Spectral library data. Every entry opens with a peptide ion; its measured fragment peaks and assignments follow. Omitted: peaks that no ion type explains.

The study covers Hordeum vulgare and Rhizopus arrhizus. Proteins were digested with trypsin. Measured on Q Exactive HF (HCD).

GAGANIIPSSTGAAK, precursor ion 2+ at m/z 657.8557
```
1058.572 [89] <y11+>
831.455 [426] <y9+>
718.373 [999] <y8+>
700.367 [42] <y8-H2O+>
597.341 [45] <b7+>
580.312 [55] <b7-NH3+>
569.340 [42] <a7+>
534.285 [52] <y6+>
501.228 [63] <PSSTGA internal>
484.249 [150] <b6+>
467.224 [204] <b6-NH3+>
456.255 [79] <a6+>
371.167 [54] <b5+>
356.192 [54] <GANI internal>
354.141 [252] <b5-NH3+>
346.211 [67] <y4+>
328.197 [45] <y4-H2O+>
299.171 [42] <ANI internal>
257.124 [69] <b4+>
243.108 [69] <GAN internal>
229.130 [89] <a4+>
228.135 [69] <NI internal>
218.150 [42] <y2+>
200.139 [56] <y2-H2O+>
186.087 [189] <b3+>
147.113 [45] <y1+>
129.066 [89] <b2+>
101.071 [50] <a2+>
```
Est. probability: 99%

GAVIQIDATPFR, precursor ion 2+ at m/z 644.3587
```
947.494 [639] <y8+>
930.463 [210] <y8-NH3+>
819.435 [584] <y7+>
768.421 [67] <b8+>
706.352 [592] <y6+>
591.326 [437] <y5+>
520.288 [124] <y4+>
419.238 [321] <y3+>
402.216 [122] <y3-NH3+>
341.219 [174] <b4+>
313.224 [94] <a4+>
242.150 [313] <IQ internal>
228.134 [999] <b3+>
200.139 [71] <a3+>
175.119 [157] <y1+>
173.093 [88] <AT internal>
145.098 [87] <AT-CO internal>
129.066 [68] <b2+>
120.081 [277] <imm F>
101.071 [133] <a2+>
```
Est. probability: 99%